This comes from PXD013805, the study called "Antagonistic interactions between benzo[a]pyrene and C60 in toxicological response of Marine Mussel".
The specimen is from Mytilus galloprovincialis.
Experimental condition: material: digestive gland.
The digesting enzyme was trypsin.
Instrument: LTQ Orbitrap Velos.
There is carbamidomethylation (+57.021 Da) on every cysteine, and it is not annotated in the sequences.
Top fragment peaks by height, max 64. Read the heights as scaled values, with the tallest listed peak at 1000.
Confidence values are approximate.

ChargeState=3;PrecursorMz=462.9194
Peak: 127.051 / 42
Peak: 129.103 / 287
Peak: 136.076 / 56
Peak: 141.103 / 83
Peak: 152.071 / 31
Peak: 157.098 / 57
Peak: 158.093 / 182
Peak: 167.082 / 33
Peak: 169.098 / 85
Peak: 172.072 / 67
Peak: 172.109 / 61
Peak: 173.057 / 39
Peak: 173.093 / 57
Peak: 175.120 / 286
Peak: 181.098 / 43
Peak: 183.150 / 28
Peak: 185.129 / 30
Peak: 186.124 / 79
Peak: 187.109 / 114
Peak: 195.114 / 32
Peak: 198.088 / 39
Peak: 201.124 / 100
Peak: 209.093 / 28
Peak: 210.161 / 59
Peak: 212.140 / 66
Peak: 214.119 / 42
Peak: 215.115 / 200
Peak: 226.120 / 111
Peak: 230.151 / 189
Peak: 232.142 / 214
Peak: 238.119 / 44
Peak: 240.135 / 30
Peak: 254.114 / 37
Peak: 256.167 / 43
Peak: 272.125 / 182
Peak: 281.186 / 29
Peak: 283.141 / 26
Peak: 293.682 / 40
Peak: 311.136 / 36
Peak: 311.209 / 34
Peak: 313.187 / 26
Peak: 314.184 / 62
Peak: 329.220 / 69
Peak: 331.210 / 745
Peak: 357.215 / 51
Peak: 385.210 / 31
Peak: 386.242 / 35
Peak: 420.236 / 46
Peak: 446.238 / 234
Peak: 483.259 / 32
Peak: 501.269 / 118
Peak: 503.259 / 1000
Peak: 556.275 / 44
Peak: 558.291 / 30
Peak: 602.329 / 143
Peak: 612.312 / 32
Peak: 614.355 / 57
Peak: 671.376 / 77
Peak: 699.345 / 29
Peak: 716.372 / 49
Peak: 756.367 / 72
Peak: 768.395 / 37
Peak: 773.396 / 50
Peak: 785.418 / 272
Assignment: TKVGDIGNVGDVGR 0.99
Chemical formula: C57H99N19O21
Calculated monoisotopic mass: 1385.7263 Da
Share of listed intensity explained: 77%
Source protein: Uncharacterized protein (MGAL_10B077658, A0A8B6E5V0)
Position in protein: 116-129
Measured neutral mass: 1385.736 Da
Stretches of unproven order: T1-K2
Ion assignments:
Peak: 127.051 / 42 ?
Peak: 129.103 / 287 internal-VG-CO
Peak: 136.076 / 56 ?
Peak: 141.103 / 83 ?
Peak: 152.071 / 31 ?
Peak: 157.098 / 57 internal-VG
Peak: 158.093 / 182 y1-NH3
Peak: 167.082 / 33 ?
Peak: 169.098 / 85 ?
Peak: 172.072 / 67 internal-GN
Peak: 172.109 / 61 ?
Peak: 173.057 / 39 internal-GD
Peak: 173.093 / 57 ?
Peak: 175.120 / 286 y1
Peak: 181.098 / 43 ?
Peak: 183.150 / 28 ?
Peak: 185.129 / 30 ?
Peak: 186.124 / 79 internal-NV-CO
Peak: 187.109 / 114 ?
Peak: 195.114 / 32 ?
Peak: 198.088 / 39 ?
Peak: 201.124 / 100 ?
Peak: 209.093 / 28 ?
Peak: 210.161 / 59 ?
Peak: 212.140 / 66 b2-H2O
Peak: 214.119 / 42 internal-NV
Peak: 215.115 / 200 y2-NH3
Peak: 226.120 / 111 ?
Peak: 230.151 / 189 b2
Peak: 232.142 / 214 y2
Peak: 238.119 / 44 ?
Peak: 240.135 / 30 ?
Peak: 254.114 / 37 ?
Peak: 256.167 / 43 ?
Peak: 272.125 / 182 internal-VGD
Peak: 281.186 / 29 ?
Peak: 283.141 / 26 ?
Peak: 293.682 / 40 ?
Peak: 311.136 / 36 ?
Peak: 311.209 / 34 b3-H2O
Peak: 313.187 / 26 ?
Peak: 314.184 / 62 y3-NH3
Peak: 329.220 / 69 b3
Peak: 331.210 / 745 y3
Peak: 357.215 / 51 ?
Peak: 385.210 / 31 internal-VGDI
Peak: 386.242 / 35 b4
Peak: 420.236 / 46 ?
Peak: 446.238 / 234 y4
Peak: 483.259 / 32 b5-H2O
Peak: 501.269 / 118 b5
Peak: 503.259 / 1000 y5
Peak: 556.275 / 44 ?
Peak: 558.291 / 30 ?
Peak: 602.329 / 143 y6
Peak: 612.312 / 32 ?
Peak: 614.355 / 57 b6
Peak: 671.376 / 77 b7
Peak: 699.345 / 29 y7-NH3
Peak: 716.372 / 49 y7
Peak: 756.367 / 72 y8-NH3
Peak: 768.395 / 37 b8-NH3
Peak: 773.396 / 50 y8
Peak: 785.418 / 272 b8